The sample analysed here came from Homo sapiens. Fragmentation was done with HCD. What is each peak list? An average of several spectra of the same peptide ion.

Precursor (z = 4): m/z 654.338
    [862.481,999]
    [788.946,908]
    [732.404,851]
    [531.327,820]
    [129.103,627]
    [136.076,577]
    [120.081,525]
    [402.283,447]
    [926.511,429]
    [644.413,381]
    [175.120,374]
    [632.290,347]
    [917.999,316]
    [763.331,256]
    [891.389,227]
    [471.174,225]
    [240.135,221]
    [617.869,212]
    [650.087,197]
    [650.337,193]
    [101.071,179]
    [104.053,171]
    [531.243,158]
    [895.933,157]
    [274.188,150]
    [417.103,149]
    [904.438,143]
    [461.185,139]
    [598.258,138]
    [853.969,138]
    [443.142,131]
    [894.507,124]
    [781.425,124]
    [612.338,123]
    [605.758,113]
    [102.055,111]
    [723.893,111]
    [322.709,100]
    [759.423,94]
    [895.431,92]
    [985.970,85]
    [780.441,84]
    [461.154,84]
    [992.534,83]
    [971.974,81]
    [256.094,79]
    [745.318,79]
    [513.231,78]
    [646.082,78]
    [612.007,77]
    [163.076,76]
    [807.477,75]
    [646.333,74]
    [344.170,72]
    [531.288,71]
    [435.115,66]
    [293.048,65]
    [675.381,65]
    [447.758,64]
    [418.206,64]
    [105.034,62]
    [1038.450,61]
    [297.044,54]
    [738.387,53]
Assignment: GSEKETMQFLNDRLASYLEKVR
Confidence in the match: very strong
Mods: none | Molecular formula: C113H184N32O37S
Identified fragments: 862.481 -> y14++, 788.946 -> y13++, 732.404 -> y12++, 531.327 -> y4, 136.076 -> Y immonium, 120.081 -> F immonium, 402.283 -> y3, 926.511 -> y15++, 644.413 -> y5, 175.120 -> y1, 632.290 -> b6, 917.999 -> y15-NH3++, 763.331 -> b7, 891.389 -> b8, 617.869 -> y10++, 650.087 -> prec-NH3++++, 650.337 -> prec-NH3++++ M+1, 101.071 -> Q immonium, 104.053 -> M immonium, 531.243 -> b5, 895.933 -> b16-NH3++, 274.188 -> y2, 904.438 -> b16++, 853.969 -> y14-NH3++, 894.507 -> y7, 102.055 -> E immonium, 723.893 -> y12-NH3++, 322.709 -> y5++, 895.431 -> b16-H2O++, 985.970 -> b17++, 256.094 -> b3-H2O, 745.318 -> b7-H2O, 513.231 -> b5-H2O, 807.477 -> y6, 675.381 -> y11++, 447.758 -> y7++, 1038.450 -> b9, 738.387 -> y18+++